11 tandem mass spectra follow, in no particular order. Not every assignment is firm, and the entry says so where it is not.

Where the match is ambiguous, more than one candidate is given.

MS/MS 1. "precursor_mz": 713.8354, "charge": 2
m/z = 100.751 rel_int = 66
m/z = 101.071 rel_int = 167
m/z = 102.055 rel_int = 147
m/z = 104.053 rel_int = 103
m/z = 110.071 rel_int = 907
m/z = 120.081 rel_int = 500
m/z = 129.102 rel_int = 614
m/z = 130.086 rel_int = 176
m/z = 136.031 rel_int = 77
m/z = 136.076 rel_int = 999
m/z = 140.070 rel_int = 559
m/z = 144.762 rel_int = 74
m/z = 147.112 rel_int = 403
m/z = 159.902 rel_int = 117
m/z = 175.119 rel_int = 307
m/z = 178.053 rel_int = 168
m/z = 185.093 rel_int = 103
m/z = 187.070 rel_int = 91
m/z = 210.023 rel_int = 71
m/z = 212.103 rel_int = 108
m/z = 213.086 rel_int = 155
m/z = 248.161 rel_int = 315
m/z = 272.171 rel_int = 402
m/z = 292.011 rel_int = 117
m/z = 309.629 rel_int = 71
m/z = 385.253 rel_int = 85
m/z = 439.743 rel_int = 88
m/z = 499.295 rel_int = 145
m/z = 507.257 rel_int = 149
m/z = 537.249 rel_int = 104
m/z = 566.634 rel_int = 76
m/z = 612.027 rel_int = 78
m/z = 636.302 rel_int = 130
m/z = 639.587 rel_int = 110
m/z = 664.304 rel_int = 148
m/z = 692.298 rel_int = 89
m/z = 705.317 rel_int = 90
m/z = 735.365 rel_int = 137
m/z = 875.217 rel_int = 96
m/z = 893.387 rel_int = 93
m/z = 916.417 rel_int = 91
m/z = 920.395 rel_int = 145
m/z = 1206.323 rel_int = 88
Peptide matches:
  (-17.03)-QEINSHVEMQTK, probability 99%
Modifications: cyclisation to pyroglutamate on the N-terminus
Precursor error: +0.3 ppm
Measured neutral mass: 1425.656 Da
Identified fragments: Q immonium (101.07), E immonium (102.06), M immonium (104.05), H immonium (110.07), y1-H2O (129.10), y1-NH3 (130.09), y1 (147.11), a2 (213.09), y2 (248.16), y4 (507.26), y9²⁺ (537.25), y5 (636.30), a6 (664.30), b6 (692.30), precursor-NH3²⁺ (705.32), y6 (735.37), b8 (920.40)

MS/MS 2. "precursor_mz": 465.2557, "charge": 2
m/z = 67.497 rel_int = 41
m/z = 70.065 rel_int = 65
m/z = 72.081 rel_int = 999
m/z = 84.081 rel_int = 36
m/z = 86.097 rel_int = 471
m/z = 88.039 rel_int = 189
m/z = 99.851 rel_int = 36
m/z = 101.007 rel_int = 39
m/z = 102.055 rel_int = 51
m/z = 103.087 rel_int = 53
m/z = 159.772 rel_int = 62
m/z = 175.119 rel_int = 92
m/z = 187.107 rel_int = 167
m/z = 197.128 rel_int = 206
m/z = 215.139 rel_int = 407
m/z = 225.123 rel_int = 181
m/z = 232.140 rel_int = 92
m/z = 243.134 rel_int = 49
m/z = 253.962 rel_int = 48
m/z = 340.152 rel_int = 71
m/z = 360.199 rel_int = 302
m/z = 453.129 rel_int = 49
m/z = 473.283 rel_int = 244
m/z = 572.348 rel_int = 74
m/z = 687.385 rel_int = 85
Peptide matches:
  ELDVLQGR, probability 99%
Modifications: none
Precursor error: -1.0 ppm
Measured neutral mass: 928.497 Da
Identified fragments: V immonium (72.08), L/I immonium (86.10), D immonium (88.04), a1 (102.06), y1 (175.12), a2 (215.14), b2-H2O (225.12), y2 (232.14), b2 (243.13), b3-H2O (340.15), y3 (360.20), y4 (473.28), y5 (572.35), y6 (687.39)

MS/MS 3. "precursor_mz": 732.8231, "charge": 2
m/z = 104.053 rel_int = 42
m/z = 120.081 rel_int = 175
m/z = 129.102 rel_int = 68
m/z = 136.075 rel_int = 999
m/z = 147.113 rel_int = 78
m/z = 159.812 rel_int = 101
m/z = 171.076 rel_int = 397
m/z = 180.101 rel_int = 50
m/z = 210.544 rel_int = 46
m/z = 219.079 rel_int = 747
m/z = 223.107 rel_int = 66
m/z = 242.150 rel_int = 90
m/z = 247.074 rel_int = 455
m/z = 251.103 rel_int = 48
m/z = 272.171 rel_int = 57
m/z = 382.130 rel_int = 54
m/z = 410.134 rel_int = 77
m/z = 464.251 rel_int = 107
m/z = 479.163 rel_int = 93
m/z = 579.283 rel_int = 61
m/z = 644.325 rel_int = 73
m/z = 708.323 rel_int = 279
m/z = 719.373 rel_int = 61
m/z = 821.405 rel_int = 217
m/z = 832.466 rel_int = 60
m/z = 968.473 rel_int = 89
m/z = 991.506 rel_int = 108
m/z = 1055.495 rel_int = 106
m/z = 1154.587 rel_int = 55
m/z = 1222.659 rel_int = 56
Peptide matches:
  DMYSFLEDM(+15.99)GLK, probability 99%
Modifications: oxidation on M9
Precursor error: +0.3 ppm
Measured neutral mass: 1463.632 Da
Identified fragments: M immonium (104.05), F immonium (120.08), y1-H2O (129.10), Y immonium (136.08), y1 (147.11), a2 (219.08), internal YS-CO (223.11), b2 (247.07), internal YS (251.10), b3 (410.13), y4 (464.25), b4-H2O (479.16), y5 (579.28), y6-CH4SO (644.33), y6 (708.32), y7 (821.41), y8 (968.47), y9-CH4SO (991.51), y9 (1055.50)

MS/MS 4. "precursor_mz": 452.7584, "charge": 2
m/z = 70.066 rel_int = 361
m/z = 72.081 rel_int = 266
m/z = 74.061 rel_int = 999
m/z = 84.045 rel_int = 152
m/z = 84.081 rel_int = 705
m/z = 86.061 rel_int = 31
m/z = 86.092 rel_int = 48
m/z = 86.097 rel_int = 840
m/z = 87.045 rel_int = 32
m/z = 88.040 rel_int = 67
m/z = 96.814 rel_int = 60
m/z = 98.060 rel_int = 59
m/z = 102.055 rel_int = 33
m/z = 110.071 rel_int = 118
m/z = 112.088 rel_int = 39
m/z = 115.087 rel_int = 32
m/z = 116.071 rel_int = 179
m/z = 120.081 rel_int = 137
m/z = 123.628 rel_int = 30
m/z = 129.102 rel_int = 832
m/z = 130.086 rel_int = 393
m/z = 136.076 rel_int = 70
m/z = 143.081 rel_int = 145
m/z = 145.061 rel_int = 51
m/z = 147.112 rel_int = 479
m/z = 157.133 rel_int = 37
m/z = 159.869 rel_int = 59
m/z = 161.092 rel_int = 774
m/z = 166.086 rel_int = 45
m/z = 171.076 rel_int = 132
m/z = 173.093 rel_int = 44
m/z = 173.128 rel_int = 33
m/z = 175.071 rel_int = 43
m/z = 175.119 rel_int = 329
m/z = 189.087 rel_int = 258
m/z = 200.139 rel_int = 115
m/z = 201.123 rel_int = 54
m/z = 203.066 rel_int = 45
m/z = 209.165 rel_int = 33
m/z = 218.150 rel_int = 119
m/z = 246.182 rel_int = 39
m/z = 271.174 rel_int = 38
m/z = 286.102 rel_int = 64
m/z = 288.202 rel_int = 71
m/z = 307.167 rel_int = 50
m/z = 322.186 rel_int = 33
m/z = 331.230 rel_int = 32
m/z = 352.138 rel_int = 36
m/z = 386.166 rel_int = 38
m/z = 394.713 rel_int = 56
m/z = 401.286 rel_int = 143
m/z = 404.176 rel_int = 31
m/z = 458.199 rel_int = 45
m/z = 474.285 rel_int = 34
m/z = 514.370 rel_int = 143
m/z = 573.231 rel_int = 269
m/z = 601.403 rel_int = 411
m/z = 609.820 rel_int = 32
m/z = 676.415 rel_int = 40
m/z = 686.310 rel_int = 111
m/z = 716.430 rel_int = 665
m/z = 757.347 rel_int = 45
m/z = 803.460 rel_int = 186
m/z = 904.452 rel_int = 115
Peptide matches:
  TSDSLLLR, probability 99%
Modifications: none
Precursor error: -0.3 ppm
Measured neutral mass: 903.502 Da
Identified fragments: a1 (74.06), L/I immonium (86.10), D immonium (88.04), R-NH3 immonium (112.09), a2 (161.09), b2-H2O (171.08), internal SL-CO (173.13), internal SD-CO (175.07), y1 (175.12), b2 (189.09), internal SL (201.12), internal SD (203.07), y2-NH3 (271.17), b3-H2O (286.10), y2 (288.20), y3 (401.29), y4 (514.37), y5 (601.40), y6 (716.43), y7 (803.46)

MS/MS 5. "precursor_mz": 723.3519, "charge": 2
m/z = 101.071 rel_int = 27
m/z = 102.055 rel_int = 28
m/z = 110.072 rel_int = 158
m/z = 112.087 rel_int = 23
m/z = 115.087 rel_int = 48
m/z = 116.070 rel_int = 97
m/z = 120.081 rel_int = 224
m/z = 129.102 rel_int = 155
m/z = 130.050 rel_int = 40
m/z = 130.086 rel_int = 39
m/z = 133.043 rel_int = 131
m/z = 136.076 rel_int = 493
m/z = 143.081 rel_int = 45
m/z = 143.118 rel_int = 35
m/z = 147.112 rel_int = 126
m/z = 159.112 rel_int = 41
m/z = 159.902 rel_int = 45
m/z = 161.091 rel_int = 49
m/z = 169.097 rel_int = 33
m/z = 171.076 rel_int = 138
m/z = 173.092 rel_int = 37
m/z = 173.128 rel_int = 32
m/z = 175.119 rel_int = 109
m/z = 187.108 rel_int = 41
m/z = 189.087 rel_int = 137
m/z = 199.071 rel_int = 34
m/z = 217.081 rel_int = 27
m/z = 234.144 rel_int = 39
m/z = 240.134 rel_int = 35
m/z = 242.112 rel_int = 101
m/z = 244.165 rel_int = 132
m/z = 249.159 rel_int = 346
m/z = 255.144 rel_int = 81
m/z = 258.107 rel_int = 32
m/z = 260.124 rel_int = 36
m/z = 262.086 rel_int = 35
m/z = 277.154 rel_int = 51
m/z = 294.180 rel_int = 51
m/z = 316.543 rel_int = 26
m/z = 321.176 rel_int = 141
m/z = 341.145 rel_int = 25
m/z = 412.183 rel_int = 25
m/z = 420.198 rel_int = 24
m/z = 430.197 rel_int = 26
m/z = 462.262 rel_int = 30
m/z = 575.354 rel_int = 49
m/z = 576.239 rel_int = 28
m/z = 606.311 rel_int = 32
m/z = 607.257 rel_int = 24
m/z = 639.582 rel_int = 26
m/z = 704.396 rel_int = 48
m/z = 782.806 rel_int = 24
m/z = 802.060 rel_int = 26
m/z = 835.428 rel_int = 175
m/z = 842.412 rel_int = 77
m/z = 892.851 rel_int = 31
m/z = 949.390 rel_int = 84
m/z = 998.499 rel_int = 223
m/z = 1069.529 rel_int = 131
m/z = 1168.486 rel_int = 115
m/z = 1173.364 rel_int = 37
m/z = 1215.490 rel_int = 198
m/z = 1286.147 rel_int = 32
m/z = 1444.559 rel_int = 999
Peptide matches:
  STSTAYMELSSLR, probability 99%
Modifications: none
Precursor error: +1.7 ppm
Measured neutral mass: 1444.689 Da
Identified fragments: E immonium (102.06), R-NH3 immonium (112.09), Y immonium (136.08), a2 (161.09), b2-H2O (171.08), y1 (175.12), b2 (189.09), internal STA-H2O (242.11), b3-H2O (258.11), internal STA (260.12), b5-H2O (430.20), y4 (462.26), y5 (575.35), y6 (704.40), y7 (835.43), y8 (998.50), y9 (1069.53)

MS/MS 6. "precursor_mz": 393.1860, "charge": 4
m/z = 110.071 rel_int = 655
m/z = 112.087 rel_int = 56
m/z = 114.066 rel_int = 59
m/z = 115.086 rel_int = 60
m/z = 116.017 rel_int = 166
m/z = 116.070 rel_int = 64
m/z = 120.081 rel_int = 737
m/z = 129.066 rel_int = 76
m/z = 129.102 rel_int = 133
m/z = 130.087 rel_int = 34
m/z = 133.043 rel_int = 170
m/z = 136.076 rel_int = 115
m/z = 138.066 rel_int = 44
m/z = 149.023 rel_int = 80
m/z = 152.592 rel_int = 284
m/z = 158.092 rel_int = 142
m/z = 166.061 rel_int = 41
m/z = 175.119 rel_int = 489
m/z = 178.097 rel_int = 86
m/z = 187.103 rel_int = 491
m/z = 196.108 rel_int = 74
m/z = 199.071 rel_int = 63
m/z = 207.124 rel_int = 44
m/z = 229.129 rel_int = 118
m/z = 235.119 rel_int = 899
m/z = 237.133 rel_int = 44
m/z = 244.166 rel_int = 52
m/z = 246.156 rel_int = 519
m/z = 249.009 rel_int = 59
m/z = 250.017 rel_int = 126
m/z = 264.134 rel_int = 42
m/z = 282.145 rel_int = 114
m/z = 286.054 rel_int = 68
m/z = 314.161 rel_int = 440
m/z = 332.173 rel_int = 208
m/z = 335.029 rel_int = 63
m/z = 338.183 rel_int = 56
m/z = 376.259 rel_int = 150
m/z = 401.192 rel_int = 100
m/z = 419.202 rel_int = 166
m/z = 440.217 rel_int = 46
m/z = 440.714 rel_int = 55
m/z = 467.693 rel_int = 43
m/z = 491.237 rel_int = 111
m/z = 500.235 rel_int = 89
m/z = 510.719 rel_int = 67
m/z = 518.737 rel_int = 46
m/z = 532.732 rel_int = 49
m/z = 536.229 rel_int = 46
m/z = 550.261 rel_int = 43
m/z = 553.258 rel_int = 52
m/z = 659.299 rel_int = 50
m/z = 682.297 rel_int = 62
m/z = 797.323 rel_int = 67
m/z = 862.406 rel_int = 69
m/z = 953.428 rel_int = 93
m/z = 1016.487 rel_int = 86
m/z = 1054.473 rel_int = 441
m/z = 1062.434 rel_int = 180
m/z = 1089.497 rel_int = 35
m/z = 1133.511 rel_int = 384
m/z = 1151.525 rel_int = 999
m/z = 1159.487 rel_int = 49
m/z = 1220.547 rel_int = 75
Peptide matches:
  HPPSPTRDEC(+57.02)FAR, probability 99%
Modifications: carbamidomethylation on C10
Precursor error: -0.3 ppm
Measured neutral mass: 1568.715 Da
Identified fragments: H immonium (110.07), R-NH3 immonium (112.09), F immonium (120.08), C(cam) immonium (133.04), y1-NH3 (158.09), y1 (175.12), a2 (207.12), y2-NH3 (229.13), b2 (235.12), y2 (246.16), internal PPS-H2O (264.13), internal PPS (282.15), b3-H2O (314.16), b3 (332.17), b4-H2O (401.19), b4 (419.20), b9-H2O²⁺ (500.24), y8-H2O²⁺ (518.74), y4-NH3 (536.23), y4 (553.26), y11-H2O²⁺ (659.30), y5 (682.30), y6 (797.32), y7 (953.43), y8 (1054.47), y9-H2O (1133.51), y9 (1151.53), b10-H2O (1159.49), y10-H2O (1220.55)

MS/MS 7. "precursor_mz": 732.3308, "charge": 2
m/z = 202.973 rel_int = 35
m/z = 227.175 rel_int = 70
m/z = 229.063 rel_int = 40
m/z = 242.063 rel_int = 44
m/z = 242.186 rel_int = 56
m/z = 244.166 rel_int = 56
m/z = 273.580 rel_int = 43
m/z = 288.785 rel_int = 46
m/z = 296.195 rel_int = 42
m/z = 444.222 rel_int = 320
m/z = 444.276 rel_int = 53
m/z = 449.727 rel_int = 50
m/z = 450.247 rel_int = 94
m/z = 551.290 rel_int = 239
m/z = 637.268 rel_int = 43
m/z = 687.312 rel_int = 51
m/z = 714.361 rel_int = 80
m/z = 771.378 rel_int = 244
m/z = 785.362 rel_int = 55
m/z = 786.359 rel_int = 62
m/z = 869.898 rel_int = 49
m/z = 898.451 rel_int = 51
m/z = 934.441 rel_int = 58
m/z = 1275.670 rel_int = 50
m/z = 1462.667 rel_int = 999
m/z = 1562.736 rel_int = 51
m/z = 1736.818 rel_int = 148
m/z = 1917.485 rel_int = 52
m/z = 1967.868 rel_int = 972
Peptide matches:
  DREEQLAASEC(+57.02)R, probability 60%
Measured neutral mass: 1462.647 Da
Identified fragments: b6 (771.38), y8 (934.44)

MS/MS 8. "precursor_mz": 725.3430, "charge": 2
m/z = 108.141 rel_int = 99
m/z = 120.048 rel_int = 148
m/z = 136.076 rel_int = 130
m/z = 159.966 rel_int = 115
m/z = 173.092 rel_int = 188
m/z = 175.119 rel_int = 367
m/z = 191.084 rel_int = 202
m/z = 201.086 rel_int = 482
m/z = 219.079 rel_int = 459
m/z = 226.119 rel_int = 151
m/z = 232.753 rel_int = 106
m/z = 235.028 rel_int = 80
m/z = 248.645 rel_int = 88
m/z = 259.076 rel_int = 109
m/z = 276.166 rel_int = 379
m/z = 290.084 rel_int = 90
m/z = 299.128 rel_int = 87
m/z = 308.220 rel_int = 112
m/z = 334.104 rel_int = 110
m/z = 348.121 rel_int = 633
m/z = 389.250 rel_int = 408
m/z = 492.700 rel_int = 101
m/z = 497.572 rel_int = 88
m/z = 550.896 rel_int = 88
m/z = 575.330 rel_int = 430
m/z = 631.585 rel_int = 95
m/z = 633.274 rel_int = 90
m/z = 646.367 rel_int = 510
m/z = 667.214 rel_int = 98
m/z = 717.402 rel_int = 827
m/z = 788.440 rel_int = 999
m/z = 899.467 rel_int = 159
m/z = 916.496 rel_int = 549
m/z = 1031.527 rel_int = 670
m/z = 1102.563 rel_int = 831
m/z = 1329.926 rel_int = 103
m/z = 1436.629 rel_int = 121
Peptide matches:
  AEM(+15.99)ADQAAAWLTR, probability 99%
Modifications: oxidation on M3
Precursor error: -0.3 ppm
Measured neutral mass: 1448.671 Da
Identified fragments: a2 (173.09), y1 (175.12), internal M(+15.99)A-CO (191.08), b2 (201.09), internal M(+15.99)A (219.08), y2 (276.17), internal M(+15.99)AD (334.10), b3 (348.12), y3 (389.25), y4 (575.33), y5 (646.37), y6 (717.40), y7 (788.44), y8-NH3 (899.47), y8 (916.50), y9 (1031.53), y10 (1102.56)

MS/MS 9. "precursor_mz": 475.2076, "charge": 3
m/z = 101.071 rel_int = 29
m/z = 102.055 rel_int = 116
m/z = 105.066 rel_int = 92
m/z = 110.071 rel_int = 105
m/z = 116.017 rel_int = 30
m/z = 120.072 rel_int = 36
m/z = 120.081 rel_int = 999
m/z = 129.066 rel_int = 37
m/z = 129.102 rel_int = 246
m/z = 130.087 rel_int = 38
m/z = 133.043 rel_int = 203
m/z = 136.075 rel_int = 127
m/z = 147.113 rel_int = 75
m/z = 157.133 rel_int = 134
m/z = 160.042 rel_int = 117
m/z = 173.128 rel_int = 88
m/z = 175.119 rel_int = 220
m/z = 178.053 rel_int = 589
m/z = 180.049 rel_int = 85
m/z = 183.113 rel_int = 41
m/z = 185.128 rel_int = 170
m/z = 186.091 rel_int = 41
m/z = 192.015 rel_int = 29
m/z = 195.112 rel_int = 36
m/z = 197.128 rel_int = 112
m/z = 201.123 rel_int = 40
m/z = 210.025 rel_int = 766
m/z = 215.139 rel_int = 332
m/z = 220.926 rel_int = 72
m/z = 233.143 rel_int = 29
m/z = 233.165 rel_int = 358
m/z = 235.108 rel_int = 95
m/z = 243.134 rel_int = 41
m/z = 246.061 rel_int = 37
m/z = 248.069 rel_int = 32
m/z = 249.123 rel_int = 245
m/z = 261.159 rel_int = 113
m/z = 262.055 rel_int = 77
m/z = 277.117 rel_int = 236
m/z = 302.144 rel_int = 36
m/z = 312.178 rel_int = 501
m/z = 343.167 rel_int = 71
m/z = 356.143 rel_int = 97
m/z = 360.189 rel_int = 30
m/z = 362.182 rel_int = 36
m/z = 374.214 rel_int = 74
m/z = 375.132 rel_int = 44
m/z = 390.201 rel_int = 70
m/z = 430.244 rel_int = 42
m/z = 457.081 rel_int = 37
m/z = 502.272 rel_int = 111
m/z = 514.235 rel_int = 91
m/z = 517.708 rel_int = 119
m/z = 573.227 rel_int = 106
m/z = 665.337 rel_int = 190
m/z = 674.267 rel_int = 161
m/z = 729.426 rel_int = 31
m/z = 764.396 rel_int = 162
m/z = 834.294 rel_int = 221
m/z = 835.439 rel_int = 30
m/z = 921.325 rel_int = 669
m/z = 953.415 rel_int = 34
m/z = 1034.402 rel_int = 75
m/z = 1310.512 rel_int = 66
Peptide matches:
  IFEISC(+57.02)C(+57.02)SDHR, probability 99%
Modifications: carbamidomethylation on C6 and carbamidomethylation on C7
Precursor error: -0.7 ppm
Measured neutral mass: 1422.601 Da
Identified fragments: E immonium (102.06), H immonium (110.07), F immonium (120.08), C(cam) immonium (133.04), internal IS-CO (173.13), y1 (175.12), internal IS-H2O (183.11), internal IS (201.12), internal EI-CO (215.14), a2 (233.17), internal EI (243.13), internal SC(+57.02) (248.07), internal FE-CO (249.12), b2 (261.16), internal FE (277.12), y2 (312.18), b3 (390.20), y4 (514.24), y8²⁺ (517.71), y9-H2O²⁺ (573.23), y5 (674.27), y6 (834.29), y7 (921.33), y8 (1034.40), y10 (1310.51)

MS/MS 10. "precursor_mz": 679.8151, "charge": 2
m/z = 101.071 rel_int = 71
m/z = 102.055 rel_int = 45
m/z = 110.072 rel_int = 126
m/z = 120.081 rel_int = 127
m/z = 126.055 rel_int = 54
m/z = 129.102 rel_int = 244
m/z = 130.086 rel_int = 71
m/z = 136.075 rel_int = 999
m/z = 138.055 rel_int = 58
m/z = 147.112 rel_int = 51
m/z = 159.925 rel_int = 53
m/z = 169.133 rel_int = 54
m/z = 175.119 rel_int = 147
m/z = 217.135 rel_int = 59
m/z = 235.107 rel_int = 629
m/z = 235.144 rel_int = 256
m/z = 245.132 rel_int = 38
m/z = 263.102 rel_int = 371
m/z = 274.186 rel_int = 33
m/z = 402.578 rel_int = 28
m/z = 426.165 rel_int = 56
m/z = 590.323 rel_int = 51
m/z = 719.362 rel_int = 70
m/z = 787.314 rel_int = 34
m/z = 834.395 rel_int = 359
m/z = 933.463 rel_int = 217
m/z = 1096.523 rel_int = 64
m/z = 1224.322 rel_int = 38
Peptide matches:
  DFYVDENTTVR, probability 99%
Modifications: none
Precursor error: +0.5 ppm
Measured neutral mass: 1357.616 Da
Identified fragments: E immonium (102.06), F immonium (120.08), Y immonium (136.08), y1 (175.12), a2 (235.11), b2 (263.10), y2 (274.19), b3 (426.17), y5 (590.32), y6 (719.36), y7 (834.40), y8 (933.46), y9 (1096.52)

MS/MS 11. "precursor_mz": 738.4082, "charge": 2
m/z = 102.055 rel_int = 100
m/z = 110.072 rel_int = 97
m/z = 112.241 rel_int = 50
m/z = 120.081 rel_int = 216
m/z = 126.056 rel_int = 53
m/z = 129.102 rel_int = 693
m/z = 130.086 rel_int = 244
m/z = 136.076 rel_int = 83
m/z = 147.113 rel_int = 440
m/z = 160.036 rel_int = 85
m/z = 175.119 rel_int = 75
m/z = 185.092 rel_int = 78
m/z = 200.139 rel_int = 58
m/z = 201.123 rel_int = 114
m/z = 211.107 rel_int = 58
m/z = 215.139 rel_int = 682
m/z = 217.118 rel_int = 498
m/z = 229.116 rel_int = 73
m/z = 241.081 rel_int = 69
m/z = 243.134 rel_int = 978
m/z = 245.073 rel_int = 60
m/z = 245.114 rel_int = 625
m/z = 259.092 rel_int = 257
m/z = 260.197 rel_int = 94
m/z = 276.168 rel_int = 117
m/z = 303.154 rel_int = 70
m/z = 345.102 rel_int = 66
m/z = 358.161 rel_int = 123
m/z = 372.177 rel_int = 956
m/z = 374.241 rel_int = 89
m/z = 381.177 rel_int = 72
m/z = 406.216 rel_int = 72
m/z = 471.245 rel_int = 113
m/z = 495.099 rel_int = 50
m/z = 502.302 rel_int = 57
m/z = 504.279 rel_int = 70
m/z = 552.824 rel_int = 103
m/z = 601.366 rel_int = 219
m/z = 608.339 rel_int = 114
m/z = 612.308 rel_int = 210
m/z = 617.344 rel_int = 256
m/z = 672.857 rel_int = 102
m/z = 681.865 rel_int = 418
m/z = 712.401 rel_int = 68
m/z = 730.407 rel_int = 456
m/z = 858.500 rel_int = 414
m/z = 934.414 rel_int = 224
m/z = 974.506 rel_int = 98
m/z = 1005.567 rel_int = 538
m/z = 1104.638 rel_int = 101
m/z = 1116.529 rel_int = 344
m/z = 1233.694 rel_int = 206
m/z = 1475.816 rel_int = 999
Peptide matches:
  IEEVFKEVQNLK, probability 99%
Modifications: none
Precursor error: -0.9 ppm
Measured neutral mass: 1474.802 Da
Identified fragments: E immonium (102.06), F immonium (120.08), y1-H2O (129.10), y1-NH3 (130.09), y1 (147.11), internal EV-CO (201.12), internal EV-H2O (211.11), a2 (215.14), internal EV (229.12), internal EE-H2O (241.08), b2 (243.13), internal EE (259.09), y2 (260.20), internal FK (276.17), internal EEV (358.16), b3 (372.18), y3 (374.24), b4 (471.25), y4 (502.30), internal EVFK (504.28), y9²⁺ (552.82), y5 (601.37), y10-H2O²⁺ (608.34), y10²⁺ (617.34), y11-H2O²⁺ (672.86), y11²⁺ (681.87), y6-H2O (712.40), y6 (730.41), y7 (858.50), b8 (974.51), y8 (1005.57), y9 (1104.64), y10 (1233.69), precursor (1475.82)

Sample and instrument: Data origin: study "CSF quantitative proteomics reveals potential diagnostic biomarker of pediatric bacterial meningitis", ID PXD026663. Source species: Homo sapiens. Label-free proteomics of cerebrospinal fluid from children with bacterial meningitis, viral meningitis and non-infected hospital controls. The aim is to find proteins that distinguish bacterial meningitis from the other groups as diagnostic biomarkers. The digest was prepared with trypsin. Instrument used: Q Exactive. The software merged each recognised isotope cluster into one peak at charge 1.